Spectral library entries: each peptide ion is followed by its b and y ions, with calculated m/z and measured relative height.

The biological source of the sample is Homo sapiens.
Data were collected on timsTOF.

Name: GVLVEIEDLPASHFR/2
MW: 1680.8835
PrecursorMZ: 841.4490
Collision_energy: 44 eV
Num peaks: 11
270.181 69 b3
369.250 34 b4
498.292 40 b5
546.278 26 y4
714.368 100 y6
827.452 44 y7
855.446 57 b8
942.479 31 y8
1071.522 40 y9
1184.606 21 y10
1313.648 44 y11

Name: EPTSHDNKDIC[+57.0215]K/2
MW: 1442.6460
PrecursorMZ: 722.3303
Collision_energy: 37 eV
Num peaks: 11
307.143 69 y2
420.228 46 y3
535.254 100 y4
552.241 75 b5
663.349 41 y5
667.268 87 b6
777.392 74 y6
892.419 52 y7
909.406 99 b8
1116.510 73 y9
1217.558 9 y10

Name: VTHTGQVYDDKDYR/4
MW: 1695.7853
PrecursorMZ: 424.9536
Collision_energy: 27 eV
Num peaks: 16
312.659 61 b6++
338.182 100 y2
406.183 45 y6++
439.230 50 b4
453.209 89 y3
487.714 53 y7++
496.251 89 b5
537.249 57 y8++
581.304 56 y4
624.310 73 b6
680.312 89 y11++
696.331 47 y5
723.378 62 b7
811.358 79 y6
974.421 47 y7
1073.490 34 y8